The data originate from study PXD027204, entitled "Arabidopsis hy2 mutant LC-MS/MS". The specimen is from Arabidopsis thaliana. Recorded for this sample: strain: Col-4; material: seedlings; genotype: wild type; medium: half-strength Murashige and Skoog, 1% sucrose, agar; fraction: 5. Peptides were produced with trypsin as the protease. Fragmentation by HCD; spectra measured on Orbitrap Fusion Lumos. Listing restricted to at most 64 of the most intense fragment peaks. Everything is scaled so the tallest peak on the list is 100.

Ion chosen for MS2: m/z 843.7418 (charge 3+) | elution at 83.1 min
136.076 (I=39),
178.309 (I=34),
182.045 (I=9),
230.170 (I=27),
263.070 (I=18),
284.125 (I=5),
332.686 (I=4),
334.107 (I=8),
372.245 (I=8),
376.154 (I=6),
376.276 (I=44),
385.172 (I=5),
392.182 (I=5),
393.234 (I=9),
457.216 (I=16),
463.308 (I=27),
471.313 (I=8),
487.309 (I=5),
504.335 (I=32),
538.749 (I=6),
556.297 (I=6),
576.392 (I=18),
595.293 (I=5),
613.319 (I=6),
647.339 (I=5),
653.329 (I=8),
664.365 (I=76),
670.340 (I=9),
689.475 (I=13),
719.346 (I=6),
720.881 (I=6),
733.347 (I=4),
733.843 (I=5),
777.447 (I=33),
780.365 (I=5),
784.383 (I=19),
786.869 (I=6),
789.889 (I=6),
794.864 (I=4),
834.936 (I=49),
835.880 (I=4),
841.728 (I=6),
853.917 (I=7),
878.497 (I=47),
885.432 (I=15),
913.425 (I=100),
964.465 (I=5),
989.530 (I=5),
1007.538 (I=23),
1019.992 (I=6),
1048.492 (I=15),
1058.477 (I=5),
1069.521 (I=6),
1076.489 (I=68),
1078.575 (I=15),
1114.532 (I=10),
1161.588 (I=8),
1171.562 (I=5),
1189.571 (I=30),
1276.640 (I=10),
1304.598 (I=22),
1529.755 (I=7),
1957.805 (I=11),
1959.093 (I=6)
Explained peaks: 136.076 (immonium Y); 230.170 (whole tag); 263.070 (int(DM(+15.99))); 332.686 (y3^2); 334.107 (int(DM(+15.99)A)); 376.154 (int(IDM(+15.99))); 376.276 (y1); 392.182 (int(YID)); 393.234 (b1); 487.309 (y2-NH3); 504.335 (y2); 556.297 (b2); 613.319 (b3); 647.339 (y3-NH3); 664.365 (y3); 670.340 (b4); 777.447 (y4); 784.383 (b5); 878.497 (y5); 885.432 (a6); 913.425 (b6); 989.530 (y6-H2O); 1007.538 (y6); 1048.492 (a7); 1058.477 (b7-H2O); 1076.489 (b7); 1078.575 (y7); 1171.562 (b8-H2O); 1189.571 (b8); 1276.640 (y9-CH4SO); 1304.598 (b9)
Ranking:
#1 (+229.16)-YYGGNEYIDM(+15.99)AETLC(+57.02)QK(+229.16), 99%
Modified residues: a TMT 6/10/11-plex tag on the N-terminus, oxidation on M10, carbamidomethylation on C15 and a TMT 6/10/11-plex tag on K17; Formula: C105[13C]8H171N23[15N]2O36S2; Explained intensity: 68%; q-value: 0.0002; Neutral mass: 2528.204 Da